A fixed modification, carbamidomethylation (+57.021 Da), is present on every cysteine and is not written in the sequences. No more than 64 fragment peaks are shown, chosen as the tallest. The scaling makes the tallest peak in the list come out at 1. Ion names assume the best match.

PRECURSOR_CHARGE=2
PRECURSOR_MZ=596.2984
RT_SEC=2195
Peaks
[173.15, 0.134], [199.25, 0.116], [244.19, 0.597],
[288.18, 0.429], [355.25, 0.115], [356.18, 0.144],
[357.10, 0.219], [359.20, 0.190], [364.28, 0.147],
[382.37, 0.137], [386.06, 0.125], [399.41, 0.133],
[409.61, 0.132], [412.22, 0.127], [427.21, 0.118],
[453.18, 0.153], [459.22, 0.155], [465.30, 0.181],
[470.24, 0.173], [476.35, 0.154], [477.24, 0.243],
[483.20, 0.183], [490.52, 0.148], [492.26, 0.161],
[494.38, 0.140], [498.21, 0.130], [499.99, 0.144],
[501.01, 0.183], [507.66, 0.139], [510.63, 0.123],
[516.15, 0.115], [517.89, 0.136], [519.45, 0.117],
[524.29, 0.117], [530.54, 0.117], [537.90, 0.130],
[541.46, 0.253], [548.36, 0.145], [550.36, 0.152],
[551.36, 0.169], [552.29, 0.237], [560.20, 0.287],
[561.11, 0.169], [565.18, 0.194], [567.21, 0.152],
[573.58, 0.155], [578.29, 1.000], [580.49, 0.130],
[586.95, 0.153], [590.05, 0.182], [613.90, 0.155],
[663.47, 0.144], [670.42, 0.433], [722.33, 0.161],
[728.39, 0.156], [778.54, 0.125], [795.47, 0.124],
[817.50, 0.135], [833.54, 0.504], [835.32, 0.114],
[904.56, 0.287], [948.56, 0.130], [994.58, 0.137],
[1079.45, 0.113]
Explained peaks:
244.19 y2
470.24 y4
541.46 y5
670.42 y6
833.54 y7
904.56 y8
173.15 b2
288.18 b3
359.20 b4
722.33 b7
835.32 b8
948.56 b9
Suggested sequence: DGDAYEALIPK
Match probability: 99%
Other contenders: none
Chemical formula: C53H82N12O19
Theoretical neutral mass: 1190.5819 Da
Share of listed intensity explained: 28%
Cleavages seen: 8 of 10

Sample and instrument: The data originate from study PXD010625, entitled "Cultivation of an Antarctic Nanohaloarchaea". Conditions of this sample: run type: fraction series; organism: Candidatus Nanohaloarchaeum antarcticus with Halorubrum lacusprofundi (enrichment co-culture); material: cells (whole cell protein extract); extract: SDS-PAGE gel slice, in-gel trypsin digest; fraction: gel slice 175-315 kDa. The protein sample was treated with trypsin for digestion. Measurements were performed with Orbitrap Fusion Lumos as the instrument. Low-resolution MS/MS; allow 0.5 m/z on fragment masses.